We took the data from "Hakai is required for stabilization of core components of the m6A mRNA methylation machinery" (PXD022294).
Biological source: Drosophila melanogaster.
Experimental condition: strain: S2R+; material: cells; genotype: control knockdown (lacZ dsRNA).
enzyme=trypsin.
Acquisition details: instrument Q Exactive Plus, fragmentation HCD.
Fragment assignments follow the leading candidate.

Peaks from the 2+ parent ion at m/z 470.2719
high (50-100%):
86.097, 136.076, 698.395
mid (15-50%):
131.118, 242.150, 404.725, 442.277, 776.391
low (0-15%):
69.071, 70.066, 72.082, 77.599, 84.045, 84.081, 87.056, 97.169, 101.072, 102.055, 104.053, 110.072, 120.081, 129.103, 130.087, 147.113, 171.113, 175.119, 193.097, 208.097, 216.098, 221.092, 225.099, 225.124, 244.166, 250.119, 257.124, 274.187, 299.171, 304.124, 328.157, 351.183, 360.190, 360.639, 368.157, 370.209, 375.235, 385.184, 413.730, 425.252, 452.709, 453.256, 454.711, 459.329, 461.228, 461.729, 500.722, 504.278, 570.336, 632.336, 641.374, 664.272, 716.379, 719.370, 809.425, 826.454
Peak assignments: 175.12 (y1 +R) | 274.19 (y2 +V) | 442.28 (y4 +PA) | 570.34 (y5 +Q) | 641.37 (y6 +A) | 698.40 (y7 +G) | 826.45 (y8 +Q) | 413.73 (y8²⁺) | 242.15 (b2 +IQ) | 299.17 (b3 +G) | 370.21 (b4 +A) | 425.25 (y4-NH3) | 809.43 (y8-NH3) | 225.12 (b2-NH3) | 171.11 (internal-AV) | 257.12 (internal-QGA) | 385.18 (internal-QGAQ) | 70.07 (immonium P) | 72.08 (immonium V) | 84.05 (immonium Q-NH3) | 86.10 (immonium L/I) | 101.07 (immonium Q)
Candidate: IQGAQPAVR 99%
Precursor mass error: -0.5 ppm; Bonds covered: 7 of 8; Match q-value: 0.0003; From protein: histone acetyltransferase (nej, M9MS40); Species: Drosophila melanogaster; Observed mass: 938.529 Da